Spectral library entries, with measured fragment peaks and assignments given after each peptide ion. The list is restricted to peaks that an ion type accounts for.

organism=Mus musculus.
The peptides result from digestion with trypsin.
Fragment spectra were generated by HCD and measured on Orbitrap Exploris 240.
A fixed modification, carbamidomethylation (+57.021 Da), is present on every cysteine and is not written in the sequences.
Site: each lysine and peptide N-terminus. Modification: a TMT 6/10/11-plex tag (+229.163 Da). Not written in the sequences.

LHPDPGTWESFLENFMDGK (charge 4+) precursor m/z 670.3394
110.071 = 5 <imm H> / 120.081 = 100 <imm F> / 159.092 = 13 <imm W> / 230.170 = 13 <whole tag> / 243.134 = 7 <internal LE> / 343.254 = 9 <b1> / 346.700 = 14 <b4^2> / 376.275 = 11 <y1> /
433.297 = 58 <y2> / 452.318 = 5 <a2> / 465.255 = 13 <b7-H2O^2> / 474.261 = 14 <b7^2> / 480.313 = 36 <b2> / 548.324 = 73 <y3> / 558.295 = 5 <b8-H2O^2> / 558.796 = 5 <b8-H2O^2 13C> /
567.298 = 8 <b8^2> / 631.822 = 22 <b9^2> / 632.323 = 24 <b9^2 13C> / 658.284 = 6 <internal PGTWES> / 666.332 = 55 <b10-H2O^2> / 675.337 = 27 <b10^2> / 679.364 = 42 <y4> / 692.392 = 59 <b4> /
739.866 = 11 <b11-H2O^2> / 740.368 = 13 <b11-H2O^2 13C> / 826.433 = 8 <y5> / 929.503 = 6 <b7-H2O> / 940.475 = 5 <y6> / 947.517 = 10 <b7>
Match confidence: 99%

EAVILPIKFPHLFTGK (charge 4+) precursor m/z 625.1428
110.071 = 65 <imm H> / 120.081 = 100 <imm F> / 230.170 = 80 <whole tag> / 376.276 = 48 <y1> / 430.250 = 16 <b2> / 433.297 = 54 <y2> / 529.317 = 61 <b3> / 534.345 = 53 <y3> /
568.402 = 21 <internal PIK> / 568.691 = 17 <b11^3> / 642.402 = 98 <b4> / 661.943 = 53 <b8^2> / 681.413 = 76 <y4> / 715.470 = 21 <internal PIKF> / 735.478 = 56 <b9^2> / 755.486 = 42 <b5> /
794.495 = 32 <y5> / 872.041 = 24 <y11^2> / 872.539 = 31 <y11^2 13C> / 1028.610 = 14 <y7>
Match confidence: 99%

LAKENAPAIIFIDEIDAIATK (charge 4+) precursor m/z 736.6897
120.081 = 35 <imm F> / 230.170 = 54 <whole tag> / 376.275 = 38 <y1> / 477.323 = 38 <y2> / 543.339 = 18 <b6^2> / 548.360 = 57 <y3> / 627.384 = 59 <b8^2> / 661.446 = 16 <y4> /
683.925 = 100 <b9^2> / 740.467 = 81 <b10^2> / 814.001 = 38 <b11^2> / 847.510 = 16 <y6> / 928.056 = 21 <b13^2>
Match confidence: 99%

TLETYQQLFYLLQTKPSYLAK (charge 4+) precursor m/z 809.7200
120.081 = 62 <imm F> / 136.075 = 100 <imm Y> / 230.169 = 86 <whole tag> / 257.124 = 18 <internal QQ> / 292.129 = 18 <internal YQ> / 376.275 = 44 <y1> / 447.312 = 26 <y2> / 573.343 = 38 <b3> /
632.904 = 30 <y7^2> / 656.382 = 24 <b4-H2O> / 674.391 = 98 <b4> / 683.428 = 53 <y8^2> / 747.457 = 44 <y9^2> / 803.998 = 56 <y10^2> / 837.454 = 66 <b5> / 860.541 = 21 <y11^2> /
907.544 = 98 <y6> / 942.077 = 22 <y12^2> / 965.513 = 56 <b6> / 1015.607 = 26 <y13^2> / 1093.570 = 65 <b7> / 1206.658 = 28 <b8>
Match confidence: 99%